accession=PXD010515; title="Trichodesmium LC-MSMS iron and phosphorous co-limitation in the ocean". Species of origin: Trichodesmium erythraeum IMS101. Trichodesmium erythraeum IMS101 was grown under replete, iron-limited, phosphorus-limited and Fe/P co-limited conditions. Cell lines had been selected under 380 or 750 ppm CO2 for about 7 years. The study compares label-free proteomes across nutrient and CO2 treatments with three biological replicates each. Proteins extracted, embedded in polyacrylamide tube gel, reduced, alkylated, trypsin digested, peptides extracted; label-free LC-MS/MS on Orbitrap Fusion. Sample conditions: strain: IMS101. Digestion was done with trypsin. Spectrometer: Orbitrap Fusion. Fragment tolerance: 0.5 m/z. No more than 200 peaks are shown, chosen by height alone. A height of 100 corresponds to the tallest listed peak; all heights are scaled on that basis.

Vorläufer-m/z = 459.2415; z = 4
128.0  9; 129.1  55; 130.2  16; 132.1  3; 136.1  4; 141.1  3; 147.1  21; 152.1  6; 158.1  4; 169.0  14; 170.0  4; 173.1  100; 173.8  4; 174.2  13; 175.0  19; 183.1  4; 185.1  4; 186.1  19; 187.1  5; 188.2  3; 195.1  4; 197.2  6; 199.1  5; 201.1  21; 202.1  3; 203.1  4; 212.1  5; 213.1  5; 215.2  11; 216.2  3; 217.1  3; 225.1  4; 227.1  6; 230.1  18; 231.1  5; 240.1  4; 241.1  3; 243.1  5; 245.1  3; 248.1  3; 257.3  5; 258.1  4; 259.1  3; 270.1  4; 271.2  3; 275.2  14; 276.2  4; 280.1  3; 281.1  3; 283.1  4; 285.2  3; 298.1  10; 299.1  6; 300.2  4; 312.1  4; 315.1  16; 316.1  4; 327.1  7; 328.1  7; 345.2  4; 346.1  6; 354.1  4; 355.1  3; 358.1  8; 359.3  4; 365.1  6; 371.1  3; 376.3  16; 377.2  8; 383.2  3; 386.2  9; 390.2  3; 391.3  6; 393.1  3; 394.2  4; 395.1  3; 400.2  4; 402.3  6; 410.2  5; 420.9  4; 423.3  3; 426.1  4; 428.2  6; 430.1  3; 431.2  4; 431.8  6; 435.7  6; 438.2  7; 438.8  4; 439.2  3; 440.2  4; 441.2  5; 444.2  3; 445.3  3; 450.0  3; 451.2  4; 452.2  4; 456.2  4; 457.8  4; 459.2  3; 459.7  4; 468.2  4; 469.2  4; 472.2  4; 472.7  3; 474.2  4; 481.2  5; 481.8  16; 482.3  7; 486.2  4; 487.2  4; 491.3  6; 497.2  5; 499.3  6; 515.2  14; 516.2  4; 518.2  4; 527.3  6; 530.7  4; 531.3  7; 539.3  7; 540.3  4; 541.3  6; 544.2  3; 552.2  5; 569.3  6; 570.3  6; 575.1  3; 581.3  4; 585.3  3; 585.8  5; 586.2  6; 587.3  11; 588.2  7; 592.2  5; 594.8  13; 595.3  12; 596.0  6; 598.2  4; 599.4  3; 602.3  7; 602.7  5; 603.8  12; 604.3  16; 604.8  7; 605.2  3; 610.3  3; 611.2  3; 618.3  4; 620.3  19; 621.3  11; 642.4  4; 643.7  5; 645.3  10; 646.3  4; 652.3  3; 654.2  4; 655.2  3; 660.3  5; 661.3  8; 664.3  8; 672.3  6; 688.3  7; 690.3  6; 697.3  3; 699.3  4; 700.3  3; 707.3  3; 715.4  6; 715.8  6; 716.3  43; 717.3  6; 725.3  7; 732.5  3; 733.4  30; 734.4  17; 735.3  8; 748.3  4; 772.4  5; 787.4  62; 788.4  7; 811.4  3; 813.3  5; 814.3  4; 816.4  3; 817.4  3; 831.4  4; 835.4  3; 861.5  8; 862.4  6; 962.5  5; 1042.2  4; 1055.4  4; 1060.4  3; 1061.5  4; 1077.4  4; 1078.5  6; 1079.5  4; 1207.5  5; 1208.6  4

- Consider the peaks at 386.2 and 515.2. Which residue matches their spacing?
  The spacing of 129.0 matches glutamate (E), whose residue mass is 129.0.

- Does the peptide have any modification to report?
  The answer is no.

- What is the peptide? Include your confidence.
  1) SIGQEIEDTKIEDTKK (0.99)

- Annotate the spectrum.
  a(2) 173.1
y(1)-H2O 129.1
y(6) 733.4
b(2) 201.1
y(1) 147.1
y(5) 620.3
a(3) 230.1
y(6)+i 734.4
y(3) 376.3
y(10)^2 604.3
y(8)^2 481.8
y(2) 275.2
b(5) 515.2
y(10)-H2O^2 594.8
b(4) 386.2
y(7) 861.5
y(4) 491.3
y(8) 962.5
b(5)+i 516.2

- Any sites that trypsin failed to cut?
  Uncut after K10 and K15; total 2.

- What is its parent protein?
  Glutamate--tRNA ligase (gltX, Q119Z5), residues 477 to 492.

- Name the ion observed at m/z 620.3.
  The annotation at m/z 620.3 is y(5), which stands for the last 5 residues (EDTKK), charge 1+.

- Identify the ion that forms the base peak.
  Peak at m/z 173.1, assigned a(2): the first 2 residues (SI), charge 1+, minus CO.